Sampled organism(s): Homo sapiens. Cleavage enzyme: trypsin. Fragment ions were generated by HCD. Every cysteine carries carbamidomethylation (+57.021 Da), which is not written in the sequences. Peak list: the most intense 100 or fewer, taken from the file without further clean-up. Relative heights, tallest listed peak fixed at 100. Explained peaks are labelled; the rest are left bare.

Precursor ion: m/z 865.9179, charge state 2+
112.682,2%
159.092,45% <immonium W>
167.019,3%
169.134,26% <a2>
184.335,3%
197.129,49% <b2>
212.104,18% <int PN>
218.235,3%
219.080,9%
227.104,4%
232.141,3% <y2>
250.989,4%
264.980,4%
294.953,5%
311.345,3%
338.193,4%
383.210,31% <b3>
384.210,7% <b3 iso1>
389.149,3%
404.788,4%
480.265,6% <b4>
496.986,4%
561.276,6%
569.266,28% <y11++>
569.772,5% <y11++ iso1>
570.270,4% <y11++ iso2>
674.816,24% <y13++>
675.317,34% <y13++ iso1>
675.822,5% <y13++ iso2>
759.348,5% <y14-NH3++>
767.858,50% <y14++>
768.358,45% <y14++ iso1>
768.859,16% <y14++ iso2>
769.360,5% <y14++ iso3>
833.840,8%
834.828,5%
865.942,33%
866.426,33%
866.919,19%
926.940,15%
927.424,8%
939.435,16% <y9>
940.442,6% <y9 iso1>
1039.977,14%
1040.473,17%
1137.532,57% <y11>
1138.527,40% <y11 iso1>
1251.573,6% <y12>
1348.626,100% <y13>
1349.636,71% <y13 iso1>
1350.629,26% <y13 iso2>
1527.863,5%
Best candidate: PVWPNPTGGYQSNTGR, probability 0.90
Monoisotopic mass: 1729.8172 Da; Bond coverage: 6 of 15; Organism: Homo sapiens; Residues whose order the peaks leave open: P1-V2, P6-T7, G8-T14, G15-R16